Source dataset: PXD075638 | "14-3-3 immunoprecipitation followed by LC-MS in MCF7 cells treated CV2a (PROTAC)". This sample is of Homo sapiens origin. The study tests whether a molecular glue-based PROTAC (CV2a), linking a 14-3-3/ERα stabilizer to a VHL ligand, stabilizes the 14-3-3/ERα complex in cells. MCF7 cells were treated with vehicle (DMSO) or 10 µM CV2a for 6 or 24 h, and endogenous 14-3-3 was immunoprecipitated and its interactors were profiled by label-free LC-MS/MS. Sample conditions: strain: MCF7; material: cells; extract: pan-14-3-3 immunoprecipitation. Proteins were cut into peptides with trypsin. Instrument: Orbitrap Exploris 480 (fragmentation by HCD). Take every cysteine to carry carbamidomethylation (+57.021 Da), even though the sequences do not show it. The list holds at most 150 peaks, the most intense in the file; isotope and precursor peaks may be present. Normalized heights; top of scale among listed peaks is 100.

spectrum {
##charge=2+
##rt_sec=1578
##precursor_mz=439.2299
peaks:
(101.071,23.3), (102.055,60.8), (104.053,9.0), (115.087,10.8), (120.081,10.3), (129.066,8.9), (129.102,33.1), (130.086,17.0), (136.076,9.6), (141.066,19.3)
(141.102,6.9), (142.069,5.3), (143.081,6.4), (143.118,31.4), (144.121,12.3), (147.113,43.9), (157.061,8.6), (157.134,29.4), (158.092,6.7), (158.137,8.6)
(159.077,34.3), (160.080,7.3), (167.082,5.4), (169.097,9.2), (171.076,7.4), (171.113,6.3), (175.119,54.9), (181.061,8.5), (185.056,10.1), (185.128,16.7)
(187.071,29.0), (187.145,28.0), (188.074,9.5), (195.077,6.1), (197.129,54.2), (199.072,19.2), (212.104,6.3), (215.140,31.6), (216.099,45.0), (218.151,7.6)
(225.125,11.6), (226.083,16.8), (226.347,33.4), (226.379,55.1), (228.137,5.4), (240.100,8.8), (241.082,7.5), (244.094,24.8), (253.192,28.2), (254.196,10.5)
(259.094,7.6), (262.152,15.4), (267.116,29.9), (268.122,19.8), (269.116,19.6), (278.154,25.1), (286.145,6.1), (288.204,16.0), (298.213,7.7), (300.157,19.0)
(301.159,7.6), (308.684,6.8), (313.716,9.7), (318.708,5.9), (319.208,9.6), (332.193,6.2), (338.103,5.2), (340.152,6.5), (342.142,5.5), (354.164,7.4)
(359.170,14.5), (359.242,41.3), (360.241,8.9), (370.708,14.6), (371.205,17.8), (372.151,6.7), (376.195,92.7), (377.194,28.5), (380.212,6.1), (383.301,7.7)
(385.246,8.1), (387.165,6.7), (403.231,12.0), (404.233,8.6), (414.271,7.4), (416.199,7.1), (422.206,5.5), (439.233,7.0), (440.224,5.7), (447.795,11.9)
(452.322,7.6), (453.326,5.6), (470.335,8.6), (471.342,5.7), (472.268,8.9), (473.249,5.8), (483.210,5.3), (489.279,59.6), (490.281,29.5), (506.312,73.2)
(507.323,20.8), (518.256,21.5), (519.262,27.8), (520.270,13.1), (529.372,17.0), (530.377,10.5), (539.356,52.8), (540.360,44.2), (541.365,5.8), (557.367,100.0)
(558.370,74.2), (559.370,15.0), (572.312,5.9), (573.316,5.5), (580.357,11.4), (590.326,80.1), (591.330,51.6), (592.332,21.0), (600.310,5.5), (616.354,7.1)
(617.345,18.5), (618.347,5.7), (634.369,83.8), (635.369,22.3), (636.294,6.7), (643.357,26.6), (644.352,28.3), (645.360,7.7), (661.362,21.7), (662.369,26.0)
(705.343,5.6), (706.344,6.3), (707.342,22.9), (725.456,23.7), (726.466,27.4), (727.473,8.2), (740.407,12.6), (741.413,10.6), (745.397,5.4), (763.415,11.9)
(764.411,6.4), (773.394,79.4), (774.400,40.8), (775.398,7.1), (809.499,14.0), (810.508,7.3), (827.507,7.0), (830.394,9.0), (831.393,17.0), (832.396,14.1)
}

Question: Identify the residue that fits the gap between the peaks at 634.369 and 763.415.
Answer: Here the gap is 129.046, a match for glutamate (E) with its residue mass of 129.043.

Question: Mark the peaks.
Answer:
  634.369 y5
  506.312 y4
  102.055 imm(E)
  489.279 y4-NH3
  175.119 y1
  216.099 a2
  359.242 y3
  490.281 y4-NH3 iso1
  244.094 b2
  101.071 imm(Q)
  635.369 y5 iso1
  617.345 y5-NH3
  226.083 b2-H2O
  288.204 y2
  763.415 y6
  120.081 imm(F)
  439.233 p^2
  158.092 y1-NH3
  372.151 b3
  618.347 y5-NH3 iso1
  745.397 y6-H2O

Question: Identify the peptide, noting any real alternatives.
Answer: NEQFAIR, 99%

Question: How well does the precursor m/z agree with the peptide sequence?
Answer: theoretical_mz=439.2300; error=-0.1 ppm.